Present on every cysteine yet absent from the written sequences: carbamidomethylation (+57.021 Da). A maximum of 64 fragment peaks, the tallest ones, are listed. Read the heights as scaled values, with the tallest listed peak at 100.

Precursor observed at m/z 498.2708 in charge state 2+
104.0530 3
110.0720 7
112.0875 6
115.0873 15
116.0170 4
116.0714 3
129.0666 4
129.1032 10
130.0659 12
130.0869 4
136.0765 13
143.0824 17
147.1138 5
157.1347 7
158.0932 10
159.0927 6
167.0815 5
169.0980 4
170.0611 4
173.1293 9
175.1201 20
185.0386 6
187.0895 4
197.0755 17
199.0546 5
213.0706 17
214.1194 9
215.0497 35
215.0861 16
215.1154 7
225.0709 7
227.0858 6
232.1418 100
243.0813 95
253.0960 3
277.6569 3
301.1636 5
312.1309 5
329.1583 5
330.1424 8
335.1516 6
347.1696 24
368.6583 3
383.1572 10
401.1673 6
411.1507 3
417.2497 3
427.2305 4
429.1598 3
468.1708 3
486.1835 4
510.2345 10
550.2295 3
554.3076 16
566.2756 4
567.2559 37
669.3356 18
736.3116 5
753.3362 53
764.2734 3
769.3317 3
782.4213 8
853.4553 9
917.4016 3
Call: AAAIDHLER, probability 99%
Mods: none
Chemical formula: C42H70N14O14
Error: +7.5 ppm
Backbone bonds with an ion: 6 of 8
Observed mass: 994.527 Da
Termini: one end was not made by the enzyme
Order not shown by the fragments: L7-E8
Fragment assignments: 175.1201 [y_1+], 669.3356 [y_5+], 143.0824 [b_2+], 554.3076 [y_4+], 115.0873 [a_2+], 158.0932 [y_1-NH3+], 853.4553 [y_7+], 214.1194 [b_3+], 782.4213 [y_6+], 110.0720 [H immonium], 112.0875 [R-NH3 immonium], 427.2305 [y_7++], 417.2497 [y_3+], 277.6569 [y_4++]

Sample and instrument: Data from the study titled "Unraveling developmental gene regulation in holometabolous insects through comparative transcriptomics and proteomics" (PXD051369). Species: Bombyx mori. Protein cleavage by trypsin. Spectra were acquired by HCD fragmentation; the instrument was Orbitrap Exploris 480.